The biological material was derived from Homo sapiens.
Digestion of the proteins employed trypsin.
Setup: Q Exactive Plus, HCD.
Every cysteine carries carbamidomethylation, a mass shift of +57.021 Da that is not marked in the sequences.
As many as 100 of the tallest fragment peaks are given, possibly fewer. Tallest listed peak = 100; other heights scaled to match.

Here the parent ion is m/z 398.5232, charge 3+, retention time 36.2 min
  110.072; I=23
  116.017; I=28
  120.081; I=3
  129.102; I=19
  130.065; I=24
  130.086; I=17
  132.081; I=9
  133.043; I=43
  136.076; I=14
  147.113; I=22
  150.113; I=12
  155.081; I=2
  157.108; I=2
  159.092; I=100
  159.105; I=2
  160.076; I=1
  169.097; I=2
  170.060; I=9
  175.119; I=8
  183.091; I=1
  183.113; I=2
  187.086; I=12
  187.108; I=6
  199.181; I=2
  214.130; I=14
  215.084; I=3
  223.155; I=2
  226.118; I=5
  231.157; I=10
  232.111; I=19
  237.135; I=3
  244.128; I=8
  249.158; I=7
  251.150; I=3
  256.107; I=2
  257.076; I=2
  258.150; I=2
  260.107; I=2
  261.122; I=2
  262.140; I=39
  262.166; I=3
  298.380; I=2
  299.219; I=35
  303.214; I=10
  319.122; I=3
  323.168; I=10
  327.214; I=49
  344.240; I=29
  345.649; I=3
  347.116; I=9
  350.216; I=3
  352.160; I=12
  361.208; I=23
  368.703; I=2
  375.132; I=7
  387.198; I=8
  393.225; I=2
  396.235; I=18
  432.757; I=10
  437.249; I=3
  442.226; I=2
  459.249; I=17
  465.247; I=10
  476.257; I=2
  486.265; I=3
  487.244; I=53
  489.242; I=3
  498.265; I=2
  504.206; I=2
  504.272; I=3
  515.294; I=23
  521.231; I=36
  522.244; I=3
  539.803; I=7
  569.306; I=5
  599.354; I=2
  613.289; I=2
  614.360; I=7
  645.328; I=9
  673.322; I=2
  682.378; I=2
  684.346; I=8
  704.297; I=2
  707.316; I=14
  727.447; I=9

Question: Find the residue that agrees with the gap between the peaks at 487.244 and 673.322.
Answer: A residue mass of 186.079, that of tryptophan (W), matches the observed gap of 186.078.

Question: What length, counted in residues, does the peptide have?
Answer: Residue count: 9.

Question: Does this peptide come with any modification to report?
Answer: No modifications to list.

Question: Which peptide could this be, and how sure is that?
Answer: RGICWCVDK
Est. probability: 99%

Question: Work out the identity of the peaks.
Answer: 147.113: y1, 262.140: y2, 361.208: y3, 261.122: y4²⁺, 707.316: y5, 214.130: b2, 327.214: b3, 487.244: b4, 244.128: b4²⁺, 673.322: b5, 129.102: y1-H2O, 130.086: y1-NH3, 345.649: y5-NH3²⁺, 299.219: a3, 459.249: a4, 645.328: a5, 232.111: CV-CO internal, 260.107: CV internal, 319.122: CW-CO internal, 347.116: CW internal, 375.132: CVD internal, 133.043: imm. C(cam), 159.092: imm. W
Looks chimeric with: IDVHLVPDRK/3 at m/z 397.90, with 303.214: y2, 465.247: b4, 515.294: y4, 614.360: y5, 727.447: y6